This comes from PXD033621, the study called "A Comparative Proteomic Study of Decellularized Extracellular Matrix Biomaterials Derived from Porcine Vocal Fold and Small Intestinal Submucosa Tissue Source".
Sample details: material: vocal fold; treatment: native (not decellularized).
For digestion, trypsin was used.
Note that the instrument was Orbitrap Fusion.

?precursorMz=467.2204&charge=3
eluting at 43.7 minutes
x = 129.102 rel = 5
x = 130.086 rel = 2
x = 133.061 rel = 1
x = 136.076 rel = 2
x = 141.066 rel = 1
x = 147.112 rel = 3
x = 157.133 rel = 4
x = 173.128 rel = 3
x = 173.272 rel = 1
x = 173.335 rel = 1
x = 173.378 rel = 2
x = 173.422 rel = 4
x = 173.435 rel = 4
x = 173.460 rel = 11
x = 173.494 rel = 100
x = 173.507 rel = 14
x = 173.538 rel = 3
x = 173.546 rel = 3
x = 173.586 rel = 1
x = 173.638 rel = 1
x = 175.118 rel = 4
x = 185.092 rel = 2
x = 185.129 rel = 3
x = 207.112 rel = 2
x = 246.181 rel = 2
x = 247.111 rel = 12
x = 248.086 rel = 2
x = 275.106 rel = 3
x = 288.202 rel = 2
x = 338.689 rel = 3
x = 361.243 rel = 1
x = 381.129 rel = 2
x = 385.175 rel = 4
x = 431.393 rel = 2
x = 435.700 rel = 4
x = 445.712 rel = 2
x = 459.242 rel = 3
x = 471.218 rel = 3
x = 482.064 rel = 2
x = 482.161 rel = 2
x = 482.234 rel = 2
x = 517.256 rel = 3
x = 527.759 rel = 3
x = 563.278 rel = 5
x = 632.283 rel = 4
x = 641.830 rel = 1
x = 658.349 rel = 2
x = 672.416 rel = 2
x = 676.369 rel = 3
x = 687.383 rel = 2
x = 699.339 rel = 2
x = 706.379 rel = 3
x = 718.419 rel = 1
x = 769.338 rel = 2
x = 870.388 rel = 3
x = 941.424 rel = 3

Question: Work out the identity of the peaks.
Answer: y1 +R = 175.118 | y4 +NPM = 517.256 | y5 +D = 632.283 | y6 +H = 769.338 | y6²⁺ = 385.175 | y7 +T = 870.388 | y7²⁺ = 435.700 | y8 +A = 941.424 | y8²⁺ = 471.218 | y9²⁺ +L = 527.759 | y10²⁺ +A = 563.278 | b2 +C[Carboxymethyl]L = 275.106 | a2 = 247.111

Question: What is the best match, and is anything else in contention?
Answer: C[Carboxymethyl]LALATHDNPMR (confident, 99%)

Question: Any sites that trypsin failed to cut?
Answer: The peptide contains none.